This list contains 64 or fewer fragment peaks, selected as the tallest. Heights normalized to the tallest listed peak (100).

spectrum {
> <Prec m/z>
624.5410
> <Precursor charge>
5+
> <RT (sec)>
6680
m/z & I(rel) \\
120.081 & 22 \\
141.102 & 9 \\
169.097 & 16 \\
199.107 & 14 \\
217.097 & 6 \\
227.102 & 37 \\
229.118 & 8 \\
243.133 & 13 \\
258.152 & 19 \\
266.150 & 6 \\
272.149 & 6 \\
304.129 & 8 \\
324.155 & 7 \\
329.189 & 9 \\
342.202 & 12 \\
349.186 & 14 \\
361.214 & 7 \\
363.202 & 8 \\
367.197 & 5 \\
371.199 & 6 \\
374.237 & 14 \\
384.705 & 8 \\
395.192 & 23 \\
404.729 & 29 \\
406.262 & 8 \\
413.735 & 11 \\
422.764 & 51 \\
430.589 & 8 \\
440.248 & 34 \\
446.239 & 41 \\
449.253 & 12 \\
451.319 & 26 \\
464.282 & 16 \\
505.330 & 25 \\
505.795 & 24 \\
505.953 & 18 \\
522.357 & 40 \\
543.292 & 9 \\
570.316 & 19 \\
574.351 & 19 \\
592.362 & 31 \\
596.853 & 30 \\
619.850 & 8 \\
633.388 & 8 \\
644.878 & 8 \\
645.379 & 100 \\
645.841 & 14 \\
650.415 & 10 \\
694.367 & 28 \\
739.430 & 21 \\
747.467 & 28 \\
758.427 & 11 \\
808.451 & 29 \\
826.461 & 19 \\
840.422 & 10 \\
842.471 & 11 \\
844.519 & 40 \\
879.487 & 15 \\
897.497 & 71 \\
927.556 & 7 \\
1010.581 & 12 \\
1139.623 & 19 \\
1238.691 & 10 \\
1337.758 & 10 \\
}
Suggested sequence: [TMTpro]-TVSFSAIEVVPAPEPPPAT[Phospho]PPQAK[TMTpro] (99%)
PTMs: a TMTpro tag on the N-terminus, phosphorylation on T19 and a TMTpro tag on K24 | Chemical formula: C128[13C]14H227N28[15N]4O43P | Calculated mass: 3117.6648 Da | Precursor error: +1.2 ppm | Share of listed intensity explained: 74% | Backbone bonds with an ion: 17 of 23 | From protein: Histone-lysine N-methyltransferase SETD1A (SETD1A, O15047) | Protein's organism: Homo sapiens | Observed mass: 3117.669 Da | Order not shown by the fragments: P11-E14, P16-T19
Identified fragments: imm F at 120.081, internal PA-CO at 141.102, internal PA at 169.097, internal PE-CO at 199.107, internal PE at 227.102, internal EV at 229.118, internal IE at 243.133, internal PAP at 266.150, internal PEP at 324.155, internal IEV at 342.202, internal PPPA at 363.202, y4^2 at 374.237, internal PAPE at 395.192, b1 at 406.262, y5^2 at 422.764, y1 at 451.319, y6-H3PO4^2 at 464.282, b2 at 505.330, y2 at 522.357, b3-H2O at 574.351, b3 at 592.362, y9-H3PO4^2 at 596.853, y3-NH3 at 633.388, y10-H3PO4^2 at 645.379, y9^2 at 645.841, y3 at 650.415, y10^2 at 694.367, b4 at 739.430, y4 at 747.467, y12-H3PO4^2 at 758.427, b5-H2O at 808.451, b5 at 826.461, y14-H3PO4^2 at 842.471, y5 at 844.519, b6-H2O at 879.487, b6 at 897.497, y6-H3PO4 at 927.556, b7 at 1010.581, b8 at 1139.623, b9 at 1238.691, b10 at 1337.758

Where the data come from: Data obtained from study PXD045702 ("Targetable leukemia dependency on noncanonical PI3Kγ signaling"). Species of origin: Homo sapiens. Sample conditions: extract: phosphopeptide enrichment (Fe-NTA). The proteins were cleaved with trypsin. The fragmentation method was HCD, and the measurements were made on Orbitrap Fusion Lumos.